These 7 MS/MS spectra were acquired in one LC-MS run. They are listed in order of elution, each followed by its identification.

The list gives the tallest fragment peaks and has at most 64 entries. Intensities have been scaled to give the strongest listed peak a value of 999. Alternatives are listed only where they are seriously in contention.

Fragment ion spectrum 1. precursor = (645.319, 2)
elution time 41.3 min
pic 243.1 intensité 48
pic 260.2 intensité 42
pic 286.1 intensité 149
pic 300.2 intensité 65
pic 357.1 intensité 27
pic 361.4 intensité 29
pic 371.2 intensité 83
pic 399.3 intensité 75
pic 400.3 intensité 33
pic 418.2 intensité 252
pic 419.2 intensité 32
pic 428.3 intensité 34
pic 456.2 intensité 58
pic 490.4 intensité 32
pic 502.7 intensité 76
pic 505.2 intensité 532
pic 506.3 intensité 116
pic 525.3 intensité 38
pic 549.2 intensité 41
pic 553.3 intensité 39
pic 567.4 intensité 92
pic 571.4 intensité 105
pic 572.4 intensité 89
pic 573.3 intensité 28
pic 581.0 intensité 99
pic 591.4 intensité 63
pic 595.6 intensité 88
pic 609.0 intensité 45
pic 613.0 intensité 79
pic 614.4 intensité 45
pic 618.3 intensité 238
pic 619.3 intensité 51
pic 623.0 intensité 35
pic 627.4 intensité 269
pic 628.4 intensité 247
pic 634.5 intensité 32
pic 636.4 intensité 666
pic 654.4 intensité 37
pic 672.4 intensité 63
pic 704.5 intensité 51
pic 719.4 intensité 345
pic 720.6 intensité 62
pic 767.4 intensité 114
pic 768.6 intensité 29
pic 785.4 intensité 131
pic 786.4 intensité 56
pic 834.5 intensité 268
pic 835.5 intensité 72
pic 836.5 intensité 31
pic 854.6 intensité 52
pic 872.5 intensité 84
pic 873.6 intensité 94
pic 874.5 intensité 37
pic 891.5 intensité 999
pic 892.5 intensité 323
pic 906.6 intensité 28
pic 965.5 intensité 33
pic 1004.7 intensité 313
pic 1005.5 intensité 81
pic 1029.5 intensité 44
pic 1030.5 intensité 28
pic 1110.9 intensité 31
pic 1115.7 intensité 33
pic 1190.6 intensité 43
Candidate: VGELGDTLSGGER (near certain, 99%)
Ions assigned:
- 286.1: b3
- 361.4: y3
- 371.2: a4
- 399.3: b4
- 418.2: y4
- 419.2: y4 M+1
- 428.3: a5
- 456.2: b5
- 505.2: y5
- 506.3: y5 M+1
- 553.3: b6-H2O
- 567.4: y11^2
- 571.4: b6
- 618.3: y6
- 619.3: y6 M+1
- 636.4: precursor-H2O^2
- 654.4: b7-H2O
- 672.4: b7
- 719.4: y7
- 720.6: y7 M+1
- 767.4: b8-H2O
- 768.6: b8-H2O M+1
- 785.4: b8
- 786.4: b8 M+1
- 834.5: y8
- 835.5: y8 M+1
- 854.6: b9-H2O
- 872.5: b9
- 891.5: y9
- 892.5: y9 M+1
- 1004.7: y10
- 1005.5: y10 M+1
- 1190.6: y12

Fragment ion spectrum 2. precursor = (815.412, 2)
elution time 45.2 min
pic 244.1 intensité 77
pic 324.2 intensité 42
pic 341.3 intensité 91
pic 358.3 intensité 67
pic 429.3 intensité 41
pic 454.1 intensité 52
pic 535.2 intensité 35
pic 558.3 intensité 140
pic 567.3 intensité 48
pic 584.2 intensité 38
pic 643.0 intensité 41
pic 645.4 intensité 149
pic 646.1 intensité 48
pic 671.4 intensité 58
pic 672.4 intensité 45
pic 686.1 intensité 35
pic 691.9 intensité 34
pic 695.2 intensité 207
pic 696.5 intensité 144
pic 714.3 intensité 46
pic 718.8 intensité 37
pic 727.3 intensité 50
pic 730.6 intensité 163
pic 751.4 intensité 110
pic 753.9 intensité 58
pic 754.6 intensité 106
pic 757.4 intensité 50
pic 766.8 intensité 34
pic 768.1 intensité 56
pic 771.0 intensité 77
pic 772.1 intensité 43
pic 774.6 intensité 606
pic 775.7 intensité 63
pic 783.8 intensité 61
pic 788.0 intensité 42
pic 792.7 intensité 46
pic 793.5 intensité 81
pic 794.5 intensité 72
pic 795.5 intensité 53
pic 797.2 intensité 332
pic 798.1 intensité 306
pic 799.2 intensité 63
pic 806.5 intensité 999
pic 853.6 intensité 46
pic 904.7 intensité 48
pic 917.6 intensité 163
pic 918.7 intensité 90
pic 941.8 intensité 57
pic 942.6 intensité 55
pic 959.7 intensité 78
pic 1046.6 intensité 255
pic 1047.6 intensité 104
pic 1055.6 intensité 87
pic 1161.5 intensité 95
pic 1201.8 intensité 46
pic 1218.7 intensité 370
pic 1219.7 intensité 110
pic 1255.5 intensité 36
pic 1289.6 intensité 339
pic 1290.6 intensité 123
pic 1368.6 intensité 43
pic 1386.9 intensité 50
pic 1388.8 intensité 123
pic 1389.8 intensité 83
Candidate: QLVAGDEVM(+15.99)IEANPK (near certain, 99%)
Ions assigned:
- 244.1: y2
- 324.2: b3-NH3
- 341.3: b3
- 358.3: y3
- 429.3: y4
- 558.3: y5
- 567.3: b6-NH3
- 645.4: y12^2
- 671.4: y6
- 695.2: y13^2
- 751.4: y14^2
- 806.5: precursor-H2O^2
- 917.6: y8
- 918.7: y8 M+1
- 959.7: b9
- 1046.6: y9
- 1047.6: y9 M+1
- 1055.6: b10-NH3
- 1161.5: y10
- 1218.7: y11
- 1219.7: y11 M+1
- 1289.6: y12
- 1290.6: y12 M+1
- 1386.9: b13
- 1388.8: y13
- 1389.8: y13 M+1

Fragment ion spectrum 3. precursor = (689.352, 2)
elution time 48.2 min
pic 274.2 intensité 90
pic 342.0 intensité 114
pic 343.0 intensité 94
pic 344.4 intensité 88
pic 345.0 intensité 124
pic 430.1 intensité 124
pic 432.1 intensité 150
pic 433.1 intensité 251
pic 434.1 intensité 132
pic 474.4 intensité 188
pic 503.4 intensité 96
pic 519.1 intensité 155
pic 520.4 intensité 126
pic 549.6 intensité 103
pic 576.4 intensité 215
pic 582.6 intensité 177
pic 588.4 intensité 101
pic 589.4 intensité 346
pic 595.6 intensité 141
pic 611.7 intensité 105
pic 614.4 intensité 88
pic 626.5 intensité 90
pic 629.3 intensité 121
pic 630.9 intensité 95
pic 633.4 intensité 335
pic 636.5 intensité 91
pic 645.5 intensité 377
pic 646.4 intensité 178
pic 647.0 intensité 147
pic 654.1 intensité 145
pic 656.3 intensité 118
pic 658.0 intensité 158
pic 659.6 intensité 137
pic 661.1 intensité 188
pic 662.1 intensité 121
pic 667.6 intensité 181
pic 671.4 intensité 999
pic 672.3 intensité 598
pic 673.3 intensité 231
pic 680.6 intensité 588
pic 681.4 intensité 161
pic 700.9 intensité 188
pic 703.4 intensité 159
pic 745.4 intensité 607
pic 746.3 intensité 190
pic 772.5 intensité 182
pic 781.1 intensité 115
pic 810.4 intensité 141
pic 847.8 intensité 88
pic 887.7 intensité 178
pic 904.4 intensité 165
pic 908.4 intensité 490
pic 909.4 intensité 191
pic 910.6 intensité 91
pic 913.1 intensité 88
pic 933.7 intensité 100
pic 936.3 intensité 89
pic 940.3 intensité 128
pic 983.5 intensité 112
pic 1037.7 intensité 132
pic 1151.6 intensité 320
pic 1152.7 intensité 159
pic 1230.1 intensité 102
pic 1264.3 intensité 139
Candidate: LLNEYGVDAEVR (near certain, 99%)
Ions assigned:
- 274.2: y2
- 474.4: y4
- 576.4: y10^2
- 589.4: y5
- 633.4: b5
- 671.4: y6-NH3
- 680.6: precursor-H2O^2
- 745.4: y7
- 746.3: y7 M+1
- 772.5: b7-NH3
- 904.4: b8
- 908.4: y8
- 909.4: y8 M+1
- 1037.7: y9
- 1151.6: y10
- 1152.7: y10 M+1

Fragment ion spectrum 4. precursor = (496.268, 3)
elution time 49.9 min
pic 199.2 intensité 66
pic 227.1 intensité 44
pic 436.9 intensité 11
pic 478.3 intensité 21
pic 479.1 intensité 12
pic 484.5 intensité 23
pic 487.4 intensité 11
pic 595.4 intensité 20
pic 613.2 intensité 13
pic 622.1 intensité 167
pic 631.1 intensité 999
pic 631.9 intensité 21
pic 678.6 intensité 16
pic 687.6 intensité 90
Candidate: LIADHSDGTGFIIK (very likely, 90%)
Ions assigned:
- 199.2: a2
- 227.1: b2
- 484.5: b10^2
- 622.1: y12-H2O^2
- 631.1: y12^2
- 687.6: y13^2

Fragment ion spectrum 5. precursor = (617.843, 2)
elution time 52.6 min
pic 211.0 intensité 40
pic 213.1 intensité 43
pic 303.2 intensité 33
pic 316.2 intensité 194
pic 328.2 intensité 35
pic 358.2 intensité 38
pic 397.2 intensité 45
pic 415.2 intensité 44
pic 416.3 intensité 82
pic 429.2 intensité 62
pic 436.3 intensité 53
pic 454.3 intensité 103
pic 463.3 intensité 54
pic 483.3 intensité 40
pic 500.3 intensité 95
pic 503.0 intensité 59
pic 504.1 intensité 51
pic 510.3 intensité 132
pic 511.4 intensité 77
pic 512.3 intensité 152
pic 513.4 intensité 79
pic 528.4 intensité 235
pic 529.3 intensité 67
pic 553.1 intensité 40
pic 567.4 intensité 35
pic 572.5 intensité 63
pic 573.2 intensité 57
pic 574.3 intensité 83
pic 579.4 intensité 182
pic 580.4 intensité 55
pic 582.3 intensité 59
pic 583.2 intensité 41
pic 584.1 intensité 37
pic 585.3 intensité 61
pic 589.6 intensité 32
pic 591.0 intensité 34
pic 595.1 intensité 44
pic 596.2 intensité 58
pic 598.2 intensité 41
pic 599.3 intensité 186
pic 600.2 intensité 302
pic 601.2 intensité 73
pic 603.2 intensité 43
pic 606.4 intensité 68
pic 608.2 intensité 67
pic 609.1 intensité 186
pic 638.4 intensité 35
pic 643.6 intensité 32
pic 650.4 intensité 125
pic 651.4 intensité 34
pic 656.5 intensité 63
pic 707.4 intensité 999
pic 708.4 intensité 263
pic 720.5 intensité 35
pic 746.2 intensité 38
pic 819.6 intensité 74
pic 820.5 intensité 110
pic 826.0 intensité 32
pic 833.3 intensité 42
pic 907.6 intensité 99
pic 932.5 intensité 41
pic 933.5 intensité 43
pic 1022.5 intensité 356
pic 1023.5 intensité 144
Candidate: IVDSLGAYIQR (near certain, 99%)
Ions assigned:
- 303.2: y2
- 328.2: b3
- 397.2: b4-H2O
- 416.3: y3
- 454.3: y8^2
- 510.3: b5-H2O
- 528.4: b5
- 529.3: b5 M+1
- 567.4: b6-H2O
- 579.4: y4
- 580.4: y4 M+1
- 609.1: precursor-H2O^2
- 638.4: b7-H2O
- 650.4: y5
- 651.4: y5 M+1
- 656.5: b7
- 707.4: y6
- 708.4: y6 M+1
- 819.6: b8
- 820.5: y7
- 907.6: y8
- 1022.5: y9
- 1023.5: y9 M+1

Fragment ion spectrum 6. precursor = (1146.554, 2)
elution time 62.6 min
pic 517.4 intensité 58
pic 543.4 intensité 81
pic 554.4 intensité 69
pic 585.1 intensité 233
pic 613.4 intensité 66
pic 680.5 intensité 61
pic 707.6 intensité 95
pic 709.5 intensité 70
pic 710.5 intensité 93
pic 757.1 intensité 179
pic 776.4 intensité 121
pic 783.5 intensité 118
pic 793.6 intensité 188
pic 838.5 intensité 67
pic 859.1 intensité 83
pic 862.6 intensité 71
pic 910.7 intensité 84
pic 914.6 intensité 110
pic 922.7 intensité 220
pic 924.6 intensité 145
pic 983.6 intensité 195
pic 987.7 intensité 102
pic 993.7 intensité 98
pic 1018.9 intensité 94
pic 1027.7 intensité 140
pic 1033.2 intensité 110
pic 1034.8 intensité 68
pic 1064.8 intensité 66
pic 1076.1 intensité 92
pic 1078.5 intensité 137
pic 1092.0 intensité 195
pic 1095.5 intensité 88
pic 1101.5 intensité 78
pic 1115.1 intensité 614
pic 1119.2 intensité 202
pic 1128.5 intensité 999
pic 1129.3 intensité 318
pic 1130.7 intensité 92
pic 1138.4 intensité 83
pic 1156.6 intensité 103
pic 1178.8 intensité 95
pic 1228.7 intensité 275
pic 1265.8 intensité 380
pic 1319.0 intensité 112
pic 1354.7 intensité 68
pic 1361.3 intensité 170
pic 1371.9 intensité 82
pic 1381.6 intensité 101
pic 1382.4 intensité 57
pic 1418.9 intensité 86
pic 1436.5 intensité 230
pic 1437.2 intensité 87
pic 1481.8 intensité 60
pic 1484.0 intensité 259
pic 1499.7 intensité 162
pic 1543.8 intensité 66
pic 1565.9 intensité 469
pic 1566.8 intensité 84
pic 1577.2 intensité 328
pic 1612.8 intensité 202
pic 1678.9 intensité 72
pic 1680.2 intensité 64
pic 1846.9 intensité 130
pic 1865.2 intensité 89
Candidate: LNVTGEIEGNSNAAEIYAEAAR (near certain, 99%)
Ions assigned:
- 517.4: y5
- 680.5: y6
- 709.5: b7-H2O
- 710.5: b7-NH3
- 783.5: y15^2
- 793.6: y7
- 838.5: b8-H2O
- 922.7: y8
- 983.6: y19^2
- 993.7: y9
- 1027.7: b10
- 1033.2: y20^2
- 1064.8: y10
- 1178.8: y11
- 1228.7: b12
- 1265.8: y12
- 1418.9: y14-H2O
- 1481.8: b15-H2O
- 1499.7: b15
- 1565.9: y15
- 1566.8: y15 M+1
- 1612.8: b16
- 1678.9: y16
- 1846.9: b18 or y18-H2O
- 1865.2: y18

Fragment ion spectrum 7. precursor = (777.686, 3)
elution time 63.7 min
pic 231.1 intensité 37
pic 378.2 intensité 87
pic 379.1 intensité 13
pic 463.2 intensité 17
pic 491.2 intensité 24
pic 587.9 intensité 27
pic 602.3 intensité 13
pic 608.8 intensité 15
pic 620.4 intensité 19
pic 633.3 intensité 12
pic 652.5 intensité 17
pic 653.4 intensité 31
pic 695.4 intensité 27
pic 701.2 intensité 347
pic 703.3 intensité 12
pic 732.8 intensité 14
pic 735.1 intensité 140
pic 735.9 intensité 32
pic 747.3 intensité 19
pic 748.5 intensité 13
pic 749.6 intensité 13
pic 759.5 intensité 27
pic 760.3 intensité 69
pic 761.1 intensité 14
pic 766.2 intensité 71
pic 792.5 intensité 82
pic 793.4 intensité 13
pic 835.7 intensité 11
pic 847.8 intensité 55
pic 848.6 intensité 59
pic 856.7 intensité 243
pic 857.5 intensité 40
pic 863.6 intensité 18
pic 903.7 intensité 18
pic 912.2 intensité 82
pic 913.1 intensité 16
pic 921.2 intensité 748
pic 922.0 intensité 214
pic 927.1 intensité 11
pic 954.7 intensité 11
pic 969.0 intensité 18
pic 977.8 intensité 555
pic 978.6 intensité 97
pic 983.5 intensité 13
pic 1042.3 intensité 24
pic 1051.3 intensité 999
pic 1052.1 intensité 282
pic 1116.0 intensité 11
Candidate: TEFIEQDYMDEDEIRIER (very likely, 90%)
Ions assigned:
- 231.1: b2
- 378.2: b3
- 379.1: b3 M+1
- 491.2: b4
- 587.9: y9^2
- 653.4: y10^2
- 701.2: b11^2 or y16^3
- 735.1: y11^2
- 792.5: y12^2
- 856.7: y13^2
- 912.2: y14-H2O^2
- 921.2: y14^2
- 977.8: y15^2
- 1051.3: y16^2

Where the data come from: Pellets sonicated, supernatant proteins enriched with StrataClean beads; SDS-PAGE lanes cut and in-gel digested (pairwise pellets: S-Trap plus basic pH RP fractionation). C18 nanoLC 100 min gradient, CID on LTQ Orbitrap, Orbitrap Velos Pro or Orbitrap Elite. Proteolysis: trypsin. The data were collected using CID fragmentation. Fragment masses are of low resolution, good to about 0.5 m/z.